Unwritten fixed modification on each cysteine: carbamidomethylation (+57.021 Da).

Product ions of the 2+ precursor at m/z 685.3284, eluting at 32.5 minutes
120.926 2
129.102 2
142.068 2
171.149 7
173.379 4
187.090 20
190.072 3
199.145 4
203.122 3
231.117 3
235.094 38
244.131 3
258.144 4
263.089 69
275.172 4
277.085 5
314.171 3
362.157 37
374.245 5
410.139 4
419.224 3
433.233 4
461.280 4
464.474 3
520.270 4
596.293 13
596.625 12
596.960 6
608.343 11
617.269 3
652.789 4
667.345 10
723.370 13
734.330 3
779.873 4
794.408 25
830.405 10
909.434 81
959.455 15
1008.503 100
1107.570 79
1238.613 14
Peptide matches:
- MMVVDADFSVQK, firm
Modifications: none | Calculated monoisotopic mass: 1368.6418 Da | Intensity explained: 79% | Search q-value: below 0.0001 | Protein match: Periplasmic binding protein domain-containing protein (FEAC_28220, A0A0D8FQN3) | Species: Ferrimicrobium acidiphilum | Neutral mass: 1368.642 Da
Identified fragments: y1-H2O 129.102, int VV-CO 171.149, int VV 199.145, int MV-CO 203.122, int MV 231.117, a2 235.094, y2-NH3 258.144, b2 263.089, y2 275.172, int VVD 314.171, b3 362.157, y3 374.245, y5 608.343, y6 723.370, y7 794.408, y8 909.434, y9 1008.503, y10 1107.570, y11 1238.613

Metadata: The sample was obtained from Ferrimicrobium acidiphilum DSM 19497. Sample details: strain: DSM 19497; material: cells. The digest was prepared with trypsin. Instrument used: Orbitrap Fusion. Fragmentation used: HCD.